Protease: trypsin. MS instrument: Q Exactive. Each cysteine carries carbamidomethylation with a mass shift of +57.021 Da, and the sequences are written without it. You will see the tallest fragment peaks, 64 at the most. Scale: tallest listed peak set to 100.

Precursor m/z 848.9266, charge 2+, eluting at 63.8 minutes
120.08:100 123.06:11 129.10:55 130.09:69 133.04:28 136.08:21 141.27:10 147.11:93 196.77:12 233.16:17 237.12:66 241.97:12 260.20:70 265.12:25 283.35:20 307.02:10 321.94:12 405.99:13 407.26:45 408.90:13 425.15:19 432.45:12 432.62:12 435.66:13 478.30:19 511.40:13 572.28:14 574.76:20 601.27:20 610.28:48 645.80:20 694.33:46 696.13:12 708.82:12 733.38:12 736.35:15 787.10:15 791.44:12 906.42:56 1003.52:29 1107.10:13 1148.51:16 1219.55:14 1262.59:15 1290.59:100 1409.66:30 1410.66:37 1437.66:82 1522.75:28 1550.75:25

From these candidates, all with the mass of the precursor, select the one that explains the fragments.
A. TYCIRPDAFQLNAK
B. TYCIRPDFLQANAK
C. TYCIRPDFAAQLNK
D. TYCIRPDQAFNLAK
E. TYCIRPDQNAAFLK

Choose E, TYCIRPDQNAAFLK.

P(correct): 0.99
Marked peaks: immonium F = 120.08 | y1-H2O = 129.10 | y1-NH3 = 130.09 | immonium C(cam) = 133.04 | immonium Y = 136.08 | y1 = 147.11 | a2 = 237.12 | y2 = 260.20 | b2 = 265.12 | y3 = 407.26 | b3 = 425.15 | y4 = 478.30 | b9++ = 574.76 | b10-H2O++ = 601.27 | b10++ = 610.28 | b11++ = 645.80 | b5 = 694.33 | y7 = 791.44 | b7 = 906.42 | y9 = 1003.52 | b9 = 1148.51 | b10 = 1219.55 | a11 = 1262.59 | b11 = 1290.59 | a12 = 1409.66 | a12 isotope = 1410.66 | b12 = 1437.66 | a13 = 1522.75 | b13 = 1550.75